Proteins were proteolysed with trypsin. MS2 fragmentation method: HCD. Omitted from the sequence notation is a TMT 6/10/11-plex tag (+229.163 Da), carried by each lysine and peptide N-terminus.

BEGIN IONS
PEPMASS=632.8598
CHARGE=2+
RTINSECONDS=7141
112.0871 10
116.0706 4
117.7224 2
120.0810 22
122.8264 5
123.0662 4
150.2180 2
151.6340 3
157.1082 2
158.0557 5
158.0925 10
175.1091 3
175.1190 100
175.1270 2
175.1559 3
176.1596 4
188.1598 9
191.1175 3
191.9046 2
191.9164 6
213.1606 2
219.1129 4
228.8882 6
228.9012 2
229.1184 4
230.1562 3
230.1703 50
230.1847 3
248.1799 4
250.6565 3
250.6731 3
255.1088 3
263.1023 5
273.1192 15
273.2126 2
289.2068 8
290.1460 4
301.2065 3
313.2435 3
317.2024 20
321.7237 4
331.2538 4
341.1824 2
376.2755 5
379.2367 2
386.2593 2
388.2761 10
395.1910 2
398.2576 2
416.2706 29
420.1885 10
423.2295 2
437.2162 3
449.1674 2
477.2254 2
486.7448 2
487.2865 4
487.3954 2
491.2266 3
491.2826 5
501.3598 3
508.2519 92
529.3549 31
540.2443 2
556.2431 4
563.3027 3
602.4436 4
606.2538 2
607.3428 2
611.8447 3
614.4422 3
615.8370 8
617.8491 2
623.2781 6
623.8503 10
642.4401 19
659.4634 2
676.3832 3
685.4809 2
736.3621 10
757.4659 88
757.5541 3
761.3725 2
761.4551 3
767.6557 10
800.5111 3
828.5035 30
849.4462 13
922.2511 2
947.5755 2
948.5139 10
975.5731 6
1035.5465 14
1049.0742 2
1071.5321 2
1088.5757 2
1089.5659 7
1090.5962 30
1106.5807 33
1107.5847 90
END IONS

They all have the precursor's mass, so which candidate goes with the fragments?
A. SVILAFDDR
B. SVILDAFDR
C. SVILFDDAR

Answer: B
Matching the b and y ions to the spectrum gives 12 for A, 16 for B and 10 for C.

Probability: 99%
Assigned peaks: 175.1190 is y1, 508.2519 is y4, 757.4659 is b5, 230.1703 is cleaved tag, 529.3549 is b3, 828.5035 is b6, 1090.5962 is b8, 416.2706 is b2, 120.0810 is F immonium, 317.2024 is b1, 642.4401 is b4, 273.1192 is y2-NH3, 849.4462 is y7, 112.0871 is R-NH3 immonium, 948.5139 is y8, 158.0925 is y1-NH3, 388.2761 is a2, 736.3621 is y6, 623.8503 is p-H2O 2+, 420.1885 is y3-NH3, 289.2068 is a1, 975.5731 is b7, 623.2781 is y5, 263.1023 is int. FD, 290.1460 is y2, 219.1129 is int. AF, 229.1184 is int. LD, 191.1175 is int. AF-CO, 491.2266 is y4-NH3, 437.2162 is y3, 800.5111 is a6, 614.4422 is a4, 501.3598 is a3, 947.5755 is a7, 157.1082 is y1-H2O, 213.1606 is int. VI, 606.2538 is y5-NH3, 398.2576 is b2-H2O, 449.1674 is int. DAFD